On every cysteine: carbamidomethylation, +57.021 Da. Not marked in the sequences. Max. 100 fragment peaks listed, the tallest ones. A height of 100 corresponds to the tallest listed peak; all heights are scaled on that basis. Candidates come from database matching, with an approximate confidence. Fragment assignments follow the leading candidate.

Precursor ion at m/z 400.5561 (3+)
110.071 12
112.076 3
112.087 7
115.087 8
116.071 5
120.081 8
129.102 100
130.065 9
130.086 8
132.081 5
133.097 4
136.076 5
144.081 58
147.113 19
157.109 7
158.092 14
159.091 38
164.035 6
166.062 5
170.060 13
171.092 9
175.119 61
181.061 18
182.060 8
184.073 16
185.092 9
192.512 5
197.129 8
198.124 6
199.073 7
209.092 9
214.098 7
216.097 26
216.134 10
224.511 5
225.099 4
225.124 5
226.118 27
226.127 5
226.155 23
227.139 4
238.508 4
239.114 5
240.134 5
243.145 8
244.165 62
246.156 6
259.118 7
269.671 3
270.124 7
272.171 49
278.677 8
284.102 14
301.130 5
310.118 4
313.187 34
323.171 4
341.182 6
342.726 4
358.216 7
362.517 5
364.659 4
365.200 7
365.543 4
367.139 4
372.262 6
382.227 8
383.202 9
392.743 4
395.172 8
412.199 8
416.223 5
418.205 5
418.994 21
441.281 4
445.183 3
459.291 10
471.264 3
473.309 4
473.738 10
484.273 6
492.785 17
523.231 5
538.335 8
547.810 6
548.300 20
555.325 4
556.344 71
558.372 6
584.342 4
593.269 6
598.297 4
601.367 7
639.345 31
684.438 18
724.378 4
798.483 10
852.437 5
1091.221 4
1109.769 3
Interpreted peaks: 147.113 is y1 +K, 244.165 is y2 +P, 372.262 is y3 +K, 459.291 is y4 +S, 556.344 is y5 +P, 278.677 is y5 2+, 684.438 is y6 +K, 342.726 is y6 2+, 798.483 is y7 +N, 492.785 is y8 2+ +W, 216.097 is b2 +SQ, 129.102 is y1-H2O, 130.086 is y1-NH3, 226.155 is y2-H2O, 227.139 is y2-NH3, 441.281 is y4-H2O, 538.335 is y5-H2O, 269.671 is y5-H2O 2+, 484.273 is y8-NH3 2+, 547.810 is y9-H2O 2+, 548.300 is y9-NH3 2+, 199.073 is b2-NH3, 313.187 is internal KPS, 159.091 is imm. W
Possible sequences:
- SQWNKPSKPK: secure, 99%
PTMs: none | Precursor mass error: +0.5 ppm | Matched intensity: 42% | Backbone bonds with an ion: 8 of 9

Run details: The origin of the sample is Homo sapiens. The sample: clinical group: histologically normal; time: adult; material: frontal cortex; extract: basic reversed-phase peptide fractionation; method: basic reversed-phase fractionation, LTQ Orbitrap Elite; fraction: 11. Tandem mass spectra were obtained by HCD.